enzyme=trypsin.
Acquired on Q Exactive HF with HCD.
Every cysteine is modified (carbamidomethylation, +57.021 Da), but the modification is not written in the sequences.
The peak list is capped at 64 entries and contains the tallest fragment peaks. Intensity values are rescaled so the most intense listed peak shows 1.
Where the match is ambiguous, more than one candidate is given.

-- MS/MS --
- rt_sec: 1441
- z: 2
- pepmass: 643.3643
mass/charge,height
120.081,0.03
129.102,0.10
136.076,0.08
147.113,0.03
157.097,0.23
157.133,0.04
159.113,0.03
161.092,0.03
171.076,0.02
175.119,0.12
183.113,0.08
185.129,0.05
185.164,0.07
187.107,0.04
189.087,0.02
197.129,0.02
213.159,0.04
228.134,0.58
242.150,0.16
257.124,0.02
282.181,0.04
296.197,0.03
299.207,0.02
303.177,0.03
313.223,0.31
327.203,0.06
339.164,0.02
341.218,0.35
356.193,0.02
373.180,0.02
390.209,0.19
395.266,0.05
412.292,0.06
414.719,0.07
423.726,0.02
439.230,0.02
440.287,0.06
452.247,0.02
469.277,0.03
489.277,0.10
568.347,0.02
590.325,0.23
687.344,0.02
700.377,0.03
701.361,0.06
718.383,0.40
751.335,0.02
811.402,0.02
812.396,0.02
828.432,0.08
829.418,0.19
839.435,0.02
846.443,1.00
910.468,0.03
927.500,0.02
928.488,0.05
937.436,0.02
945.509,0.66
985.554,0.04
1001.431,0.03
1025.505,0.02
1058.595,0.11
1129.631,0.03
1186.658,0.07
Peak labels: 846.443 y7, 945.509 y8, 228.134 b3, 718.383 y6, 341.218 b4, 313.223 a4, 590.325 y5, 157.097 b2, 829.418 y7-17, 390.209 y3, 242.150 internal-GAL, 175.119 y1, 1058.595 y9, 129.102 a2, 489.277 y4, 828.432 y7-18, 414.719 y7-18^2, 1186.658 y11, 185.164 internal-LV-28, 412.292 a5, 701.361 y6-17, 440.287 b5, 185.129 internal-AL, 928.488 y8-17, 157.133 internal-AL-28, 187.107 internal-VS, 213.159 internal-LV, 159.113 internal-VS-28, 1129.631 y10, 700.377 y6-18, 303.177 y2, 469.277 internal-LVQQ, 257.124 internal-QQ, 373.180 y3-17, 927.500 y8-18, 356.193 internal-VQQ, 423.726 y7^2, 568.347 b6
Proposed peptides:
#1 VGALVQQTVSQR (confidence 99%)
Calculated monoisotopic mass: 1284.7150 Da
Precursor error: -0.7 ppm
Intensity explained: 88%
Bond coverage: 11 of 11
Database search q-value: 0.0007
Measured neutral mass: 1284.714 Da